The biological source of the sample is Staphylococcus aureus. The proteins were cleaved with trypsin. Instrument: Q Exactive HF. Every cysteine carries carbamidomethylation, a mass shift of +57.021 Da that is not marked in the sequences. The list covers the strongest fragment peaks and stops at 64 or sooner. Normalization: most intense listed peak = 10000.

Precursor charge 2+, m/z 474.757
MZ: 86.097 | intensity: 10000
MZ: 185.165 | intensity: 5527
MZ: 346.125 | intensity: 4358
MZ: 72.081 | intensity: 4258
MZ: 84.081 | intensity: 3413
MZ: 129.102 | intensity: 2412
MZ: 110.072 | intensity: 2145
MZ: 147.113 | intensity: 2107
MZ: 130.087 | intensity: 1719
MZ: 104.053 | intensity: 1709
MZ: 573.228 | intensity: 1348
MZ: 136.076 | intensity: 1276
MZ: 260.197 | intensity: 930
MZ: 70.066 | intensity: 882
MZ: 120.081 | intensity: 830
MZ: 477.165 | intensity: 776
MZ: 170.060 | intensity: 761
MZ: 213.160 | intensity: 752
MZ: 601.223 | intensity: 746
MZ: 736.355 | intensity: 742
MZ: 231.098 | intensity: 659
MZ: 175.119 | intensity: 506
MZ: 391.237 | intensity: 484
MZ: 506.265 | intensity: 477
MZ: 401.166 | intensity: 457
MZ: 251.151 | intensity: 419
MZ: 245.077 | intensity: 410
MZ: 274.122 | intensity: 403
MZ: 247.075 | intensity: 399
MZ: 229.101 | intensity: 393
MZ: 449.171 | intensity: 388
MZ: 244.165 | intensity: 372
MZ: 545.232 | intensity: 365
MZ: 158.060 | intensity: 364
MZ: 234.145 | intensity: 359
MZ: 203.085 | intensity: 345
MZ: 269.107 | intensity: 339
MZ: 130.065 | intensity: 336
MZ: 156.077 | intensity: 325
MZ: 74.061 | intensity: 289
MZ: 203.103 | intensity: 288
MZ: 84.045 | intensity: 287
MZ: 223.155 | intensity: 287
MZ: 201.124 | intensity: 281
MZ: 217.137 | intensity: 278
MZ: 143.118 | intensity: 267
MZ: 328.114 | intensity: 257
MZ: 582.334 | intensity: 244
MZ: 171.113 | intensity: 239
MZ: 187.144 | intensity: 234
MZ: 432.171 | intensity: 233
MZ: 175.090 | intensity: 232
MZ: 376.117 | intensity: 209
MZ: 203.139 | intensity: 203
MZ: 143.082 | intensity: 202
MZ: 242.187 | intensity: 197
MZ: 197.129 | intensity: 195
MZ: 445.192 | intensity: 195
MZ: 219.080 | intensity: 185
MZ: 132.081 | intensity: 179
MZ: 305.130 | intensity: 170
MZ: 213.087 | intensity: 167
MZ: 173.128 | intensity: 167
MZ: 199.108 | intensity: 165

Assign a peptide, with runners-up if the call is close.
LVTEDMIK (near certain)

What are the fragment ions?
y1 +K = 147.113, y2 +I = 260.197, y3 +M = 391.237, y4 +D = 506.265, y6 +TE = 736.355, b2 +LV = 213.160, y1-H2O = 129.102, y1-NH3 = 130.087, y2-H2O = 242.187, a2 = 185.165, int VT-CO = 173.128, int VT = 201.124, int TE-CO = 203.103, int TE-H2O = 213.087, int DM-CO = 219.080, int TE = 231.098, int ED = 245.077, int DM = 247.075, int TED-H2O = 328.114, int TED = 346.125, int EDM = 376.117, int VTED = 445.192, int TEDM = 477.165, Imm-V = 72.081, Imm-T = 74.061, Imm-E-H2O = 84.045, Imm-K-NH3 = 84.081, Imm-L/I = 86.097, Imm-M = 104.053